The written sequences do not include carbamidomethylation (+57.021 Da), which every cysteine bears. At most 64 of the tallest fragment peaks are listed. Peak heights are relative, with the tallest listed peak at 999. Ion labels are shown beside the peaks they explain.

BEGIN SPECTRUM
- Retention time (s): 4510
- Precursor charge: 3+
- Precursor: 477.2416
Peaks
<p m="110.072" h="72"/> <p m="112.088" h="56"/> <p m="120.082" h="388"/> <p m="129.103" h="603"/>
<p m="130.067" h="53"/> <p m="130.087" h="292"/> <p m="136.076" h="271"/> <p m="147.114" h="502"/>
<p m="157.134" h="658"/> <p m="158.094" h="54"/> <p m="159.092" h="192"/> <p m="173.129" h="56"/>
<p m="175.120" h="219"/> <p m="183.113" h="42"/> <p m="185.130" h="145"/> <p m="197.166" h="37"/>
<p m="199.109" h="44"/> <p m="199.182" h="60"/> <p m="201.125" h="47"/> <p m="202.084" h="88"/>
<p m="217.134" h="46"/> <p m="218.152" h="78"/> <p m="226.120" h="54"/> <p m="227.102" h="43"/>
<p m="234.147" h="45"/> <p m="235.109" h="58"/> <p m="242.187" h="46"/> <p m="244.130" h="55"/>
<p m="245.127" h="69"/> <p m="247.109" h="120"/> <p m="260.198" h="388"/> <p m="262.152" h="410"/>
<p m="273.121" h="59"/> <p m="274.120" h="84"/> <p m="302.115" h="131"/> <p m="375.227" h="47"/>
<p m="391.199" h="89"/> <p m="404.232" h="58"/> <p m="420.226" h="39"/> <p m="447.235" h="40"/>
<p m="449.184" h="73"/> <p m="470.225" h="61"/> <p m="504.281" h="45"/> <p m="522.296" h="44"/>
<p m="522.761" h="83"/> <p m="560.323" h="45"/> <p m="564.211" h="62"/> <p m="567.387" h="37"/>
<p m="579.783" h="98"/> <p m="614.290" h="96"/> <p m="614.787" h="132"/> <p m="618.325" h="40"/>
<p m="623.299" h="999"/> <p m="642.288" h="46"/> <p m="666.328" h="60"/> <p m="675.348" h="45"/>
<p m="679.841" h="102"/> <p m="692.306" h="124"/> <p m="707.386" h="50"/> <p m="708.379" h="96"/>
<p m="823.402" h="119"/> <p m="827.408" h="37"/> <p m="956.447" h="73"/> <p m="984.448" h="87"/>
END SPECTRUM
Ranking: not identified
Precursor neutral mass: 1428.703 Da

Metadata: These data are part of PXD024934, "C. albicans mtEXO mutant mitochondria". Sample from Candida albicans. Digestion enzyme: trypsin. Measured on LTQ Orbitrap Elite (HCD).